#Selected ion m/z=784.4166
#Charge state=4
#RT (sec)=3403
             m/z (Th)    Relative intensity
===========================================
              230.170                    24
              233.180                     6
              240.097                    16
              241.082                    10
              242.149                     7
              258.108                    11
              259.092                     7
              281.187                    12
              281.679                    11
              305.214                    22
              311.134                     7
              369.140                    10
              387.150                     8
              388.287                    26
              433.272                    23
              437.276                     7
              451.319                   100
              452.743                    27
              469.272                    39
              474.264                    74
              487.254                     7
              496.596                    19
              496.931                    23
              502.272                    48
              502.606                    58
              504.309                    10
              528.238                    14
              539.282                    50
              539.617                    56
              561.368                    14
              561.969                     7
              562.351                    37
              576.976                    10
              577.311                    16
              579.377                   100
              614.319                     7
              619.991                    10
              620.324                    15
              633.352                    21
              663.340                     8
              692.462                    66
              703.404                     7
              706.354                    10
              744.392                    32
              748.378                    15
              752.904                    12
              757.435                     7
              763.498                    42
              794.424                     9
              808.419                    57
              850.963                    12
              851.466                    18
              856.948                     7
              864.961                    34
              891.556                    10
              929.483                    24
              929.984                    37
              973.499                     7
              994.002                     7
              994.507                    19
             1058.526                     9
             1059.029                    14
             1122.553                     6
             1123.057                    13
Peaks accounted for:
  579.377 y2
  451.319 y1
  692.462 y3
  808.419 b8 2+
  539.617 b8 3+ isotope
  539.282 b8 3+
  763.498 y4
  562.351 y2-NH3
  929.984 b10 2+ isotope
  864.961 b9 2+
  744.392 b7 2+
  452.743 b5 2+
  929.483 b10 2+
  496.931 b7 3+ isotope
  433.272 b1
  305.214 intact tag
  633.352 b3
  496.596 b7 3+
  240.097 int(EQ-H2O)
  577.311 b9 3+ isotope
  620.324 b10 3+ isotope
  748.378 b4
  561.368 y2-H2O
  528.238 b6 2+
  1059.029 b12 2+ isotope
  1123.057 b13 2+ isotope
  258.108 int(EQ)
  281.679 y2-NH3 2+
  576.976 b9 3+
  619.991 b10 3+
  504.309 b2
  369.140 int(EEQ-H2O)
  241.082 int(EE-H2O)
  891.556 y5
  1058.526 b12 2+
  387.150 int(EEQ)
  994.002 b11 2+
  259.092 int(EE)
  242.149 int(QL)
  1122.553 b13 2+
Assignment: [+304.2071]-QAEDRC[+47.9847]K[+304.2071]QLEEEQQALQK[+304.2071], probability 0.90
Precursor error: -3.9 ppm; Bond coverage: 17 of 17; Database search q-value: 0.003; Protein: Tropomyosin beta chain (TPM2, P07951); Position in protein: 31-48; Taxon: Homo sapiens; Stretches of unproven order: none

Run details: This one is from Homo sapiens. Protein digestion was performed with trypsin. Mass spectrometer Orbitrap Exploris 480, fragmentation HCD.